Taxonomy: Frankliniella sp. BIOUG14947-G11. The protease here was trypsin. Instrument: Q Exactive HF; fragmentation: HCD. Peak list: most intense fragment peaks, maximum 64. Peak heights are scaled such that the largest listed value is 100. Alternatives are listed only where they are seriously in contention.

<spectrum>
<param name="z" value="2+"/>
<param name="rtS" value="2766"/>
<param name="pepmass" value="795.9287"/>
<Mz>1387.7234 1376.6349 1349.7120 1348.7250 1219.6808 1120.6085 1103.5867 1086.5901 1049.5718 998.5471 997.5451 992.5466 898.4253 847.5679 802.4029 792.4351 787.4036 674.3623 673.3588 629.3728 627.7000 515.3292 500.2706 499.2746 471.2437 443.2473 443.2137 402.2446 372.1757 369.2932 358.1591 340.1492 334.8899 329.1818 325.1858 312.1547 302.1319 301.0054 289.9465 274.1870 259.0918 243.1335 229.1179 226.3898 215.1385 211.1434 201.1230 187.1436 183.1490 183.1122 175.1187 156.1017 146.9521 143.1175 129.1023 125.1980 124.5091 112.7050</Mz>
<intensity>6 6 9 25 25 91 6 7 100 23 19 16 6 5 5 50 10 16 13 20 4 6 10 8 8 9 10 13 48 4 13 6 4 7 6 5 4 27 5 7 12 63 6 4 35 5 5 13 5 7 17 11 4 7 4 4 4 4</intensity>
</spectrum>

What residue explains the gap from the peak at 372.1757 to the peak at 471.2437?
For a gap of 99.0680, the match is valine (V), with residue mass 99.0684.

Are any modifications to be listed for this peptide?
Yes, it carries lactylation on K7.

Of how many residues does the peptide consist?
Its length is 13 residues.

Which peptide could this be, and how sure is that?
LEEVAGK[Lactyl]YNLQVR, probability 0.90

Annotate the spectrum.
* 1049.5718 = y8
* 1120.6085 = y9
* 243.1335 = b2
* 792.4351 = y6
* 372.1757 = b3
* 215.1385 = a2
* 1219.6808 = y10
* 1348.7250 = y11
* 629.3728 = y5
* 175.1187 = y1
* 992.5466 = y7
* 402.2446 = y3
* 358.1591 = internal-EEV
* 259.0918 = internal-EE
* 443.2473 = a4
* 471.2437 = b4
* 329.1818 = internal-AGK[Lactyl]
* 274.1870 = y2
* 229.1179 = internal-EV
* 1103.5867 = y9-NH3
* 340.1492 = internal-EEV-H2O
* 515.3292 = y4
* 201.1230 = internal-EV-CO

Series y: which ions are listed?
y1, y2, y3, y4, y5, y6, y7, y8, y9, y10 and y11.

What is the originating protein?
arginine kinase (LOC113213340, A0A9C6WRU5, Frankliniella occidentalis), residues 325 to 337; the same sequence is also encoded elsewhere (other genes: 1).

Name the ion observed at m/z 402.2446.
m/z 402.2446 = y3; the last 3 residues (QVR), charge 1+.

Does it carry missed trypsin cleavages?
No, none.